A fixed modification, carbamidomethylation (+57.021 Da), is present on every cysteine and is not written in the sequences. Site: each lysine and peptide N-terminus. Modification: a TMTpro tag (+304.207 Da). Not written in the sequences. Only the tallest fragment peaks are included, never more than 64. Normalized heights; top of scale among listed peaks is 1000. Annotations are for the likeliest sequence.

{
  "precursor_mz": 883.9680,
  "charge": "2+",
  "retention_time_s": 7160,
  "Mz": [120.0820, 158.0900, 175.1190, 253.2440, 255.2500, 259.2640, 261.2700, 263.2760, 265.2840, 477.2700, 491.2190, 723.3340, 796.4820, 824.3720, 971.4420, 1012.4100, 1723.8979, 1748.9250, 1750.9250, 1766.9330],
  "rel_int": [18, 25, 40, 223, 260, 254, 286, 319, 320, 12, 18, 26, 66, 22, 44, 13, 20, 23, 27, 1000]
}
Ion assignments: imm. F (120.0820) | b2 (477.2700) | b4 (723.3340) | y4 (796.4820) | b5 (824.3720) | b6 (971.4420)
Putative peptide: GDMDTFPTFK - strong, 90%
Modifications: only the fixed ones | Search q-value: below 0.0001

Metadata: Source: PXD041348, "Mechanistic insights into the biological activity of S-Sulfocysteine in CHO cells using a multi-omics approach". Material from Cricetulus griseus was analysed. The study examines how S-sulfocysteine, a cysteine derivative used in feeds, is taken up and metabolized by antibody-producing CHO-K1 GS cells during a fed-batch process. Cells fed cysteine or S-sulfocysteine were sampled over culture days for metabolomics and TMT-based proteomics. These runs are high-pH fractions of one TMT-multiplexed day-10 proteome sample. Sample conditions: run type: fraction series; strain: CHO-K1 GS; material: cells; extract: tryptic peptides, high pH reversed-phase fraction; fraction: fraction 3. The peptides come from proteins digested with trypsin. Mass spectrometer: timsTOF Pro.